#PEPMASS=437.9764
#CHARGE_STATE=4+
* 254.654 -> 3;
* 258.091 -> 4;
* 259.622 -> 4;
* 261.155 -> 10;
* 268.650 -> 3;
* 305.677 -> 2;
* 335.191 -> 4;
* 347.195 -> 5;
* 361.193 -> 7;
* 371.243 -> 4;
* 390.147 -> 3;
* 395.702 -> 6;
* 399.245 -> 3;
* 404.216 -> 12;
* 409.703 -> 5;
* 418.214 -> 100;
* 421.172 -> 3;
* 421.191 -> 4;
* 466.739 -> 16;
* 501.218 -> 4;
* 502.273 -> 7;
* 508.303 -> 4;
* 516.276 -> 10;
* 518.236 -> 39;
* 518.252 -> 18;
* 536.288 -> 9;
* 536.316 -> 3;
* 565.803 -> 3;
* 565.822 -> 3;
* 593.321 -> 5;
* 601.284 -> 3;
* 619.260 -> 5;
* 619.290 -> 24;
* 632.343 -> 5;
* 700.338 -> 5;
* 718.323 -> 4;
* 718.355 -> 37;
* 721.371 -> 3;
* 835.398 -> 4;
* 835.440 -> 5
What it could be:
* RELHGQNPVVTPC[+57.0215]NK	99%
Modifications: carbamidomethylation on C13
Chemical formula: C73H121N25O23S
Intensity explained: 75%
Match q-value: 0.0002
Protein match: Cleavage and polyadenylation specificity factor subunit 6 (CPSF6, Q16630)
Residues the ladder does not order: R1-H4, N14-K15
Peak assignments:
258.09	int(PC[+57.0215])
259.62	y4++
261.16	y2
268.65	b4++
361.19	b6++
371.24	a3
409.70	b7-NH3++
418.21	b7++
421.19	y3
466.74	b8++
501.22	y4-NH3
516.28	b9++
518.24	y4
536.29	b4
565.80	b10++
593.32	b5
601.28	y5-H2O
619.29	y5
700.34	y6-H2O
718.36	y6
721.37	b6

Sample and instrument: Species: Homo sapiens. Experimental condition: material: induced pluripotent stem cells; strain: 32R1-P32. Digestion protease: trypsin. Spectra were acquired on TripleTOF 5600.